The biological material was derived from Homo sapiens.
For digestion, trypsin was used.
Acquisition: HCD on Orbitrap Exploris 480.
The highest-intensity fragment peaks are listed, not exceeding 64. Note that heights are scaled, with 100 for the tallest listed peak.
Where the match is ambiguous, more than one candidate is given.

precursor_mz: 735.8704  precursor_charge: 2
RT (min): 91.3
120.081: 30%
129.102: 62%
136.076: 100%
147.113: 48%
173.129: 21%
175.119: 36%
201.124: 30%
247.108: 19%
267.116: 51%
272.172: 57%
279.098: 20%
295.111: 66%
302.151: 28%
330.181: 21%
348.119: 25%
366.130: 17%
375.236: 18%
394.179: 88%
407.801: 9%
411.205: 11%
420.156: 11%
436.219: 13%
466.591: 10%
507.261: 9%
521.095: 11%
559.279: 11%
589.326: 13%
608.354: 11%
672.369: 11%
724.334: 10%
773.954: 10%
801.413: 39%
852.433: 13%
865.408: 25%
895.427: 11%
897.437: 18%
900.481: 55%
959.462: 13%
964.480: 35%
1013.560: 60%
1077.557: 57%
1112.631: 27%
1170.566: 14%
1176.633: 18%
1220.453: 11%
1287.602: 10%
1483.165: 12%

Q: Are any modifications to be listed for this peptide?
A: Yes. Modification list: oxidation on M1 and oxidation on M7.

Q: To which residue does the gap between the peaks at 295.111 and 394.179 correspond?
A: They sit 99.068 apart, and that matches valine (V) (residue mass 99.068).

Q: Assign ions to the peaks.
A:
- imm(F), 120.08
- y1, 175.12
- a2, 267.12
- b2, 295.11
- b3-CH4SO, 330.18
- y3, 375.24
- b3, 394.18
- b4, 507.26
- y5, 589.33
- y6-CH4SO, 672.37
- y7-CH4SO, 801.41
- y7, 865.41
- y8-CH4SO, 900.48
- y8, 964.48
- y9-CH4SO, 1013.56
- y9, 1077.56
- y10-CH4SO, 1112.63
- y10, 1176.63

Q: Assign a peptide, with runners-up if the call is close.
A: M(+15.99)FVLVEM(+15.99)VDTVR (almost certain)